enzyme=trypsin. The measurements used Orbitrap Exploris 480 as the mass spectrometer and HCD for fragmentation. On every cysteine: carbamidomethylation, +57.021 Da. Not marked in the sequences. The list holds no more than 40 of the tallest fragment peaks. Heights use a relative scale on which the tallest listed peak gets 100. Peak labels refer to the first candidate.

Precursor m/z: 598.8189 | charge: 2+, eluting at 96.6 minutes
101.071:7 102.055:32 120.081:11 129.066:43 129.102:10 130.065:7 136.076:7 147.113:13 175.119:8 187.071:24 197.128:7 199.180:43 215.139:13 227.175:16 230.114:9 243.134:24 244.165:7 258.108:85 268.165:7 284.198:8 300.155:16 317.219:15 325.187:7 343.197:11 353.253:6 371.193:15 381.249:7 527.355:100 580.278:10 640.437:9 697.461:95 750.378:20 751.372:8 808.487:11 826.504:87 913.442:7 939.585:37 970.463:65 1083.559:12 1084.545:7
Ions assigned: 102.055 (immonium E), 120.081 (immonium F), 136.076 (immonium Y), 175.119 (y1+), 199.180 (a2+), 227.175 (b2+), 284.198 (b3+), 300.155 (internal-GLE), 580.278 (y4+), 750.378 (y6+), 913.442 (y7+), 970.463 (y8+), 1083.559 (y9+)
ID: ILGYGLEEFR (almost certain, 99%)
Precursor mass error: -0.4 ppm
From protein: Deoxygenase (RL0802, Q7WYT3)
Taxon: Rhizobium johnstonii
Neutral mass: 1195.623 Da
Residues the ladder does not order: G5-L6, E7-F9
Likely co-fragmented peptide: AGELEGIPLGIK [z=2] - 129.066 (b2+), 147.113 (y1+), 258.108 (b3+), 317.219 (y3+), 371.193 (b4+), 527.355 (y5+), 640.437 (y6+), 697.461 (y7+), 826.504 (y8+), 939.585 (y9+)